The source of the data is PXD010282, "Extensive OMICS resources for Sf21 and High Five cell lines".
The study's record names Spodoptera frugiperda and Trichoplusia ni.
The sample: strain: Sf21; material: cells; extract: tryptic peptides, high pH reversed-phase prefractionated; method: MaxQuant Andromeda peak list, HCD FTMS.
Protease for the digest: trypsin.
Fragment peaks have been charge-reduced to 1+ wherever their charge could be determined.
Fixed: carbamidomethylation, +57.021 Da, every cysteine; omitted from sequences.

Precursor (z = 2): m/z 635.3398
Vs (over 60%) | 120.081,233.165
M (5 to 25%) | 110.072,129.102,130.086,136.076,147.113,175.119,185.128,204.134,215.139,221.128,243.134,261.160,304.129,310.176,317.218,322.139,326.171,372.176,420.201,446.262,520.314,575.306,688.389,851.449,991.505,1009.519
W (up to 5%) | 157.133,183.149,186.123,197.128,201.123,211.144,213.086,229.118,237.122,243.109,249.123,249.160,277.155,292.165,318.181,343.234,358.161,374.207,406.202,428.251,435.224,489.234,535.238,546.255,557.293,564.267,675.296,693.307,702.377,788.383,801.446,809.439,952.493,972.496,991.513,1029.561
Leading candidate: FIGTYLEELGK (99%)
Modified residues: none
Formula: C60H92N12O18
Monoisotopic mass: 1268.6653 Da
Share of listed intensity explained: 71%
Bonds covered: 9 of 10
Neutral mass: 1268.665 Da
Stretches of unproven order: F1-I2
Peak labels:
imm(F): 120.08
a2: 233.17
y9: 1009.52
y1-H2O: 129.10
imm(Y): 136.08
y3: 317.22
y1: 147.11
b2: 261.16
y2: 204.13
y4: 446.26
y6: 688.39
y5: 575.31
int(GTY-H2O): 304.13
int(LE): 243.13
y7: 851.45
int(LEE): 372.18
y1-NH3: 130.09
int(LE-CO): 215.14
int(GTY): 322.14
y4-H2O: 428.25
int(YL-CO): 249.16
int(IGTY): 435.22
int(YL): 277.16
y5-H2O: 557.29
y8: 952.49
int(YLEE): 535.24
y2-H2O: 186.12
b3: 318.18
y9-H2O: 991.51